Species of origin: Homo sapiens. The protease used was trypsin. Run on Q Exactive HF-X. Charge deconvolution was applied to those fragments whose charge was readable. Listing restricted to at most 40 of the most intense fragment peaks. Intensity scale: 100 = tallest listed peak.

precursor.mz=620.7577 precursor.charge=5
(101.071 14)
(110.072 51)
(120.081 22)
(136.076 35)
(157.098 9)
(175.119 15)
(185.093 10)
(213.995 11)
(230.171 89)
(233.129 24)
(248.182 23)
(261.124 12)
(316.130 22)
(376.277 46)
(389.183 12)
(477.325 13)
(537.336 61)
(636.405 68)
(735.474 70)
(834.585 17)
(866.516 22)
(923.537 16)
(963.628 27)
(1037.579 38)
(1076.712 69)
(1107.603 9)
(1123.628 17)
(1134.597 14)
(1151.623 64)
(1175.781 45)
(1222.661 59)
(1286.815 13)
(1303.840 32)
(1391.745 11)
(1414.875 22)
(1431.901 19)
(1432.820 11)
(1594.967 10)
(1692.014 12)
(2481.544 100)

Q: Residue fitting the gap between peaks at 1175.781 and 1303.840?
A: Observed 128.059, residue mass 128.059, matched to glutamine (Q).

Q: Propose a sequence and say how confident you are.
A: (tmt)-LGHVVMGNNAVSPYQQVIEK(tmt)TK(tmt)
Conf.: 99%
Could also be: none close

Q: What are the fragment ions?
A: 101.071 immonium Q | 110.072 immonium H | 136.076 immonium Y | 157.098 internal-SP-CO | 185.093 internal-SP | 230.171 tag ion | 233.129 internal-PY-CO | 261.124 internal-PY | 376.277 y1 | 389.183 internal-PYQ | 477.325 y2 | 537.336 b3 | 636.405 b4 | 735.474 b5 | 834.585 y3 | 866.516 b6 | 923.537 b7 | 963.628 y4 | 1037.579 b8 | 1076.712 y5 | 1123.628 a9 | 1134.597 b9-NH3 | 1151.623 b9 | 1175.781 y6 | 1222.661 b10 | 1286.815 y7-NH3 | 1303.840 y7 | 1391.745 b12-NH3 | 1414.875 y8-NH3 | 1431.901 y8 | 1594.967 y9 | 1692.014 y10

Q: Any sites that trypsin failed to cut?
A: It contains 1, located after K20.